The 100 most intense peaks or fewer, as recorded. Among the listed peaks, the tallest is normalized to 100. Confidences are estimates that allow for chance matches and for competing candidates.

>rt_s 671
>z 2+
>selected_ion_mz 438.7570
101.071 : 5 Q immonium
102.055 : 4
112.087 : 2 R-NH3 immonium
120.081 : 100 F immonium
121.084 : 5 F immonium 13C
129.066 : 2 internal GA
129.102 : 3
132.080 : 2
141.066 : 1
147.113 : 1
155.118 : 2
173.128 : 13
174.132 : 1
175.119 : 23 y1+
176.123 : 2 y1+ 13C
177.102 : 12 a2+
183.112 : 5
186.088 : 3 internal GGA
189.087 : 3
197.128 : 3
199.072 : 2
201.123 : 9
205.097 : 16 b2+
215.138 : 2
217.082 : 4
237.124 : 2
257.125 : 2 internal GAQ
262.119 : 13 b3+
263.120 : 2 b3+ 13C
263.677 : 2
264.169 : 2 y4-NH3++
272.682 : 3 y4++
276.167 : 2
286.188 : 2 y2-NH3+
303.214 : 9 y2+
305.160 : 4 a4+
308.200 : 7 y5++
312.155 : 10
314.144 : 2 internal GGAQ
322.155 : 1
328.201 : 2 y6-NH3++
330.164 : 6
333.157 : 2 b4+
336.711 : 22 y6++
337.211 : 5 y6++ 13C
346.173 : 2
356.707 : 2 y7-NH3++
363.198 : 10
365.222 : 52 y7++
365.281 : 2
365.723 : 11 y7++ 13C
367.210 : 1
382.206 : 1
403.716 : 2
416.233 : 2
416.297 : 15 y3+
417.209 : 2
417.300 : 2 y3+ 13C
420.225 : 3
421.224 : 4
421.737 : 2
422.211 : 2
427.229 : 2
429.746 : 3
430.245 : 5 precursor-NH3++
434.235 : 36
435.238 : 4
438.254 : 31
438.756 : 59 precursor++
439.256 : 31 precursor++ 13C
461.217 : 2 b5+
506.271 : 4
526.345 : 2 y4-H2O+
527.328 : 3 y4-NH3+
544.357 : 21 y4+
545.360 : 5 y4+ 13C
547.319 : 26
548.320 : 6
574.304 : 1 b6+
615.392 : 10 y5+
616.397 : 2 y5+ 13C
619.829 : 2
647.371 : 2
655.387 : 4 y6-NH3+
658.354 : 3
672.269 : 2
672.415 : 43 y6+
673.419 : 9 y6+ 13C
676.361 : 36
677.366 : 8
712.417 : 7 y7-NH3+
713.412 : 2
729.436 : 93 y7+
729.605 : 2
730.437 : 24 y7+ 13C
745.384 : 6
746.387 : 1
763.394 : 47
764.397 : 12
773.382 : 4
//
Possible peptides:
- FGGAQLKR	confident
Modifications: none
Molecular formula: C39H65N13O10
Calculated mass: 875.4977 Da
Precursor error: +2.0 ppm
Share of listed intensity explained: 65%
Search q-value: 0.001
Protein: succinate dehydrogenase (Amuc_0985, B2UQS9)
Observed mass: 875.499 Da
Order not shown by the fragments: none

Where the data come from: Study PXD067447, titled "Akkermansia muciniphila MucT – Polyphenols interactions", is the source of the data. Source organism: Akkermansia muciniphila ATCC BAA-835. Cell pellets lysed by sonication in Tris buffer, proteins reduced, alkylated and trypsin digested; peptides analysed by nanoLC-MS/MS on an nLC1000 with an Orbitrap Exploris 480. Sample conditions: strain: MucT (ATCC BAA-835); material: cells; medium: basal medium; treatment: vehicle control; time: 21 h. Peptides were generated by digestion with trypsin. Setup: Orbitrap Exploris 480, HCD.